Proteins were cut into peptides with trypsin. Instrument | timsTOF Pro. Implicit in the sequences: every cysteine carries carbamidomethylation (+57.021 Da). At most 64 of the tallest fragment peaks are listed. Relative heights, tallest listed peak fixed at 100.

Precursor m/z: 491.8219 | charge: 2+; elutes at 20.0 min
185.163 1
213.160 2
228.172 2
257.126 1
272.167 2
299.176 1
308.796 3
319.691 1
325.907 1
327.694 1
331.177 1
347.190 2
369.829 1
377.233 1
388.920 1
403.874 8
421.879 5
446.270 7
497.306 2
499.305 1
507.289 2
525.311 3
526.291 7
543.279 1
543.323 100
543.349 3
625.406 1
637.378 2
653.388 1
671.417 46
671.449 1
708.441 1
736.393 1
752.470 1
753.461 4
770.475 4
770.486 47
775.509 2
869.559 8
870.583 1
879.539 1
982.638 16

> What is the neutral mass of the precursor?
981.629 Da, from (m/z − 1.00728) × 2.

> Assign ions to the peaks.
185.163 is a(2); 213.160 is b(2); 228.172 is VK internal; 272.167 is y(5)++; 377.233 is y(7)-NH3++; 446.270 is y(4); 525.311 is y(5)-H2O; 526.291 is y(5)-NH3; 543.323 is y(5); 671.417 is y(6); 752.470 is y(7)-H2O; 753.461 is y(7)-NH3; 770.486 is y(7); 869.559 is y(8); 982.638 is precursor

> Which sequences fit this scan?
IVVKPVTAR (99%)